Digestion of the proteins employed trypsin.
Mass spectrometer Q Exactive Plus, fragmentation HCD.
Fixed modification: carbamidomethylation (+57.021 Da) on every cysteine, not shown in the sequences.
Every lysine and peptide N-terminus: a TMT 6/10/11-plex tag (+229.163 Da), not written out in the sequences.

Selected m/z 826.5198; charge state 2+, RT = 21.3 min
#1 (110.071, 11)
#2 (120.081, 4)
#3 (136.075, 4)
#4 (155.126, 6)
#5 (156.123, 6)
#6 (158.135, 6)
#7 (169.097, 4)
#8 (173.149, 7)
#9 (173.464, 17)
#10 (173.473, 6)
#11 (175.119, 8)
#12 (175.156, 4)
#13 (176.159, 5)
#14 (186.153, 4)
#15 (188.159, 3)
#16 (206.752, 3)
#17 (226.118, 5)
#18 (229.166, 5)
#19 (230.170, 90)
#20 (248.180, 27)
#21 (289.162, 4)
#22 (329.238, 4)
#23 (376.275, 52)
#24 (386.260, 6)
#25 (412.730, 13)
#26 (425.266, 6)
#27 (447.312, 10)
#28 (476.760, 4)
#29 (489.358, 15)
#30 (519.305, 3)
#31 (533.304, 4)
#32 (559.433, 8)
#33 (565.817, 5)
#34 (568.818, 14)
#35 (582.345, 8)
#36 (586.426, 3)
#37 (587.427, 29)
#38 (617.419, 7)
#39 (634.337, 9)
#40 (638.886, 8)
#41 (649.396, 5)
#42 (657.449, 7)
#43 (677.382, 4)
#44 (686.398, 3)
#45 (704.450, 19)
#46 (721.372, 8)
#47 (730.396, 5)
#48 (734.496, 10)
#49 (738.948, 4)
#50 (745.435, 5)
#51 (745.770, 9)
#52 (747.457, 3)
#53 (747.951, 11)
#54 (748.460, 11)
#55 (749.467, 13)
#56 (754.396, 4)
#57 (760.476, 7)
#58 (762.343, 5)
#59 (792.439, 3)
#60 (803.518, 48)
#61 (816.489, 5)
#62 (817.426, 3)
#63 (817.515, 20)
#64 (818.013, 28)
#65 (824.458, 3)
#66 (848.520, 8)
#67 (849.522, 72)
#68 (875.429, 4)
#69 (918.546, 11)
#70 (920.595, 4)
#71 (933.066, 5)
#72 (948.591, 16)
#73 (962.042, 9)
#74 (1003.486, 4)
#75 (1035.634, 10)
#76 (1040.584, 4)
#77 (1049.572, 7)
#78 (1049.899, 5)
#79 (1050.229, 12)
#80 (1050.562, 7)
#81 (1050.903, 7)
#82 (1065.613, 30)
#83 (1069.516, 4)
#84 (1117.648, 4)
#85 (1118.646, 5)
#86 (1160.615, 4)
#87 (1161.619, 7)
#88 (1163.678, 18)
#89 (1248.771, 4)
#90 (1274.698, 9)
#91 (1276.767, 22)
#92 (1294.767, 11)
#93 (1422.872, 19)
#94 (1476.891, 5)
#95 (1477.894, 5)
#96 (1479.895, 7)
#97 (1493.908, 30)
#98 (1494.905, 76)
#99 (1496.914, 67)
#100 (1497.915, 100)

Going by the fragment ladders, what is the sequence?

Converting the precursor at m/z 826.5198 (2+) to neutral mass gives 1651.025 Da.

The y ladder begins at 19.018 (water plus a proton) and is read from the C-terminus:
y1 376.275: +357.257 = K(+229.16)
y2 489.358: +113.083 = L/I
y3 617.419: +128.061 = Q
y4 704.450: +87.031 = S
y5 803.518: +99.068 = V
y6 918.546: +115.028 = D
y7 1065.613: +147.067 = F
Last y ion to MH+: 586.42 = K(+229.16) with the terminal +229.16

b series read N-terminus first; origin at a proton (1.007):
b1 587.427: +586.420 = K(+229.16) with the terminal +229.16
b2 734.496: +147.069 = F
b3 849.522: +115.026 = D
b4 948.591: +99.069 = V
b6 1163.678: +215.087 = perhaps N + T, or Q + S (order unknown)
b7 1276.767: +113.089 = L/I
Subtracting water and the last b ion from MH+: 357.25 = K(+229.16)

Match: KFDVSQLK, calculated mass 1651.028 Da. The mass differences alone cannot distinguish L from I.

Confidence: very strong
Peak annotations: 376.275 -> y1, 489.358 -> y2, 617.419 -> y3, 704.450 -> y4, 803.518 -> y5, 918.546 -> y6, 1065.613 -> y7, 587.427 -> b1, 734.496 -> b2, 849.522 -> b3, 948.591 -> b4, 1163.678 -> b6, 582.345 -> b6^2, 1276.767 -> b7, 638.886 -> b7^2, 559.433 -> a1, 920.595 -> a4, 1248.771 -> a7, 817.515 -> precursor-H2O^2, 818.013 -> precursor-NH3^2, 120.081 -> imm(F), 230.170 -> cleaved tag